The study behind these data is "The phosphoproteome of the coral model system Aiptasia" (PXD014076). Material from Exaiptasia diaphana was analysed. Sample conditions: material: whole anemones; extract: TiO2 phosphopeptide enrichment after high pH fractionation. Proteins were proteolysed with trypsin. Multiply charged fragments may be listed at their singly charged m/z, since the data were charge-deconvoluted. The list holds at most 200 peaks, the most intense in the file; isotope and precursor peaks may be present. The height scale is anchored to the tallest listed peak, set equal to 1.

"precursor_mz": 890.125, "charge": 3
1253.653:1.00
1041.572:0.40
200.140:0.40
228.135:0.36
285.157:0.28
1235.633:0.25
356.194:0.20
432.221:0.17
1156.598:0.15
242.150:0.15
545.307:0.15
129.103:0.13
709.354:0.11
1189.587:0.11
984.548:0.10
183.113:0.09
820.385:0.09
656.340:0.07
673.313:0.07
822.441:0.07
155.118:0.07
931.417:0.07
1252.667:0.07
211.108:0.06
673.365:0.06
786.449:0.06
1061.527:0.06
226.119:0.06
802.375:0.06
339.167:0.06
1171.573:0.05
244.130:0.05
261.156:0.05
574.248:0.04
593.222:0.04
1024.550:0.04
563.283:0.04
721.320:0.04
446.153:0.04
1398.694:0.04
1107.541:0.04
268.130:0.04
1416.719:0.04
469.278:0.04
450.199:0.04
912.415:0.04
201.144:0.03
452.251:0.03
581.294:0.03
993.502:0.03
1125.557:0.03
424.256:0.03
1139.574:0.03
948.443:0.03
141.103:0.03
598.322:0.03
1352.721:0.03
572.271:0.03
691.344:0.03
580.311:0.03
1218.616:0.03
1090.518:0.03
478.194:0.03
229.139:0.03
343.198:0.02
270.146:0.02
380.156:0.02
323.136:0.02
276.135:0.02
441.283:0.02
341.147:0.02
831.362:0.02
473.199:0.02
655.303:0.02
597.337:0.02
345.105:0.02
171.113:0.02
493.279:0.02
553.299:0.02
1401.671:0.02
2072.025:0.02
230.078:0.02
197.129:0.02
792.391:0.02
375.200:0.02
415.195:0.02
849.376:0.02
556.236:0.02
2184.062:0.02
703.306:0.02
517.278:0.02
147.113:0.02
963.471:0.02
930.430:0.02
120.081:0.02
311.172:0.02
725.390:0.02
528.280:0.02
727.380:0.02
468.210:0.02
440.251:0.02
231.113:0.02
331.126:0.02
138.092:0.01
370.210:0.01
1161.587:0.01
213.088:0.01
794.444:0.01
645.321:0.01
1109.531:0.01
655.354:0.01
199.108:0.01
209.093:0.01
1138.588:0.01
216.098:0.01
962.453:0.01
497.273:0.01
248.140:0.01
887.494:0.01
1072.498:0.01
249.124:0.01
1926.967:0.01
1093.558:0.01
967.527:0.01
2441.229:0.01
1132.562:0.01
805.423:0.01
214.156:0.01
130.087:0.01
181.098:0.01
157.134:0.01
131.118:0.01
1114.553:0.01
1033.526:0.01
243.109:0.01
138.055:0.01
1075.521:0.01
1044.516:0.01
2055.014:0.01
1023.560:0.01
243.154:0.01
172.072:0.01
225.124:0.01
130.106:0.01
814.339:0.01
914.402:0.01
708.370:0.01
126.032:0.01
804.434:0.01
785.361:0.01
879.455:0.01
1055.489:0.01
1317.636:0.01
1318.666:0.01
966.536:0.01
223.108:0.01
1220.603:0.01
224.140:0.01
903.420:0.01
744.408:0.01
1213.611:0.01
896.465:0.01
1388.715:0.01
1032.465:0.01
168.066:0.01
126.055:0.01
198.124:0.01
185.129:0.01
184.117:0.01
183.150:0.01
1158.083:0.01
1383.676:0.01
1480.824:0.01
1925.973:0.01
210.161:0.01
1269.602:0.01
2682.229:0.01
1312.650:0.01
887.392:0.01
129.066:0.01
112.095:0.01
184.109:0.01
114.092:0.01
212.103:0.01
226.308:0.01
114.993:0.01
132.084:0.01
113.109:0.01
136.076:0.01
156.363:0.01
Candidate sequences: {"NLGALQFTNDDKVPNGPTLQIGNNK": "high"}
Mods: none | Theoretical neutral mass: 2667.3616 Da | Matched intensity: 53% | Bond coverage: 18 of 24 | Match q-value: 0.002 | Observed mass: 2667.353 Da
Peaks accounted for:
y10: 1041.572
a2: 200.140
b2: 228.135
b3: 285.157
y12-NH3: 1235.633
b4: 356.194
y4: 432.221
internal LQ: 242.150
y5: 545.307
y1-H2O: 129.103
y9: 984.548
y6-NH3: 656.340
y12: 1252.667
b2-NH3: 211.108
y6: 673.365
y7: 786.449
b4-NH3: 339.167
y2-NH3: 244.130
y2: 261.156
y10-NH3: 1024.550
internal TNDD: 446.153
b13-H2O: 1398.694
b3-NH3: 268.130
b13: 1416.719
b5: 469.278
a2 13C: 201.144
b5-NH3: 452.251
b6-NH3: 580.311
internal FTND: 478.194
b2 13C: 229.139
internal DKV: 343.198
internal QF: 276.135
a5: 441.283
internal NDDK: 473.199
b6: 597.337
internal NDD: 345.105
internal LG: 171.113
internal ND: 230.078
internal VP: 197.129
y3: 375.200
y4-NH3: 415.195
y1: 147.113
imm(F): 120.081
internal VPN: 311.172
y5-NH3: 528.280
b7-NH3: 727.380
internal DKVP: 440.251
internal FT-H2O: 231.113
internal TND: 331.126
internal GALQ: 370.210
internal PT: 199.108
y11-NH3: 1138.588
internal TN: 216.098
internal QF-CO: 248.140
y8: 887.494
internal FT: 249.124
y9-NH3: 967.527
y23: 2441.229
internal LQ-CO: 214.156
y1-NH3: 130.087
internal PT-H2O: 181.098
internal AL-CO: 157.134
y19-NH3: 2055.014
y10-H2O: 1023.560
internal LQ 13C: 243.154
internal NG: 172.072
y1-H2O 13C: 130.106
b12: 1317.636
y9-H2O: 966.536
b7: 744.408
a13: 1388.715
internal AL: 185.129
internal GA: 129.066
internal PN-CO: 184.109
internal PN: 212.103